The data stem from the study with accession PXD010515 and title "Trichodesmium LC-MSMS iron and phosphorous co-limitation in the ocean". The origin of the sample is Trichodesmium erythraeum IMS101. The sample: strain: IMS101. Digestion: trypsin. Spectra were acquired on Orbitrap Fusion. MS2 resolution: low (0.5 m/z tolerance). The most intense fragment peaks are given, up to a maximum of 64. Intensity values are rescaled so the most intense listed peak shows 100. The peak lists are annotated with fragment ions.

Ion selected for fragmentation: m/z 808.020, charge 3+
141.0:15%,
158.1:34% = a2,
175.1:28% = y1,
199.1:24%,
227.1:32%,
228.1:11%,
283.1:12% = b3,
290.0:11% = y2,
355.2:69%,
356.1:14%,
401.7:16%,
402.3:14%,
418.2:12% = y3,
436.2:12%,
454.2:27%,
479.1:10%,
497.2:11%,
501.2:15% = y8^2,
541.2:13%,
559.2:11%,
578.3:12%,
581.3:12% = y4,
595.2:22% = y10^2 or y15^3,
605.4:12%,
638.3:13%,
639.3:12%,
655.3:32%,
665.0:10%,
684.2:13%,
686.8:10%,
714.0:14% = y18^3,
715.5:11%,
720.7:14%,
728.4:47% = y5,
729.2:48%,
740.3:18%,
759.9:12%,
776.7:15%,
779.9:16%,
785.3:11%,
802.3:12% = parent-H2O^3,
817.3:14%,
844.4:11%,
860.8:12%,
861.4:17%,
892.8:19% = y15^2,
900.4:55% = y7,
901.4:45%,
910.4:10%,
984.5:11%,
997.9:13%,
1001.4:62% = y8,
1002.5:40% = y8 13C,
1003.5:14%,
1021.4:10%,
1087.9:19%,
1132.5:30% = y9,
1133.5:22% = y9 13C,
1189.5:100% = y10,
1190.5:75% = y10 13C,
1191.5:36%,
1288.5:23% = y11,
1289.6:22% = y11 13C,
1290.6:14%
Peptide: NAPEQVSNM[Oxidation]M[Oxidation]VGMTGDFYKDR
ID confidence: 0.99
Calculated mass: 2421.0399 Da
Protein: Nitroreductase (Tery_2657, Q111H3)
Residues: 96-116
Precursor neutral mass: 2421.038 Da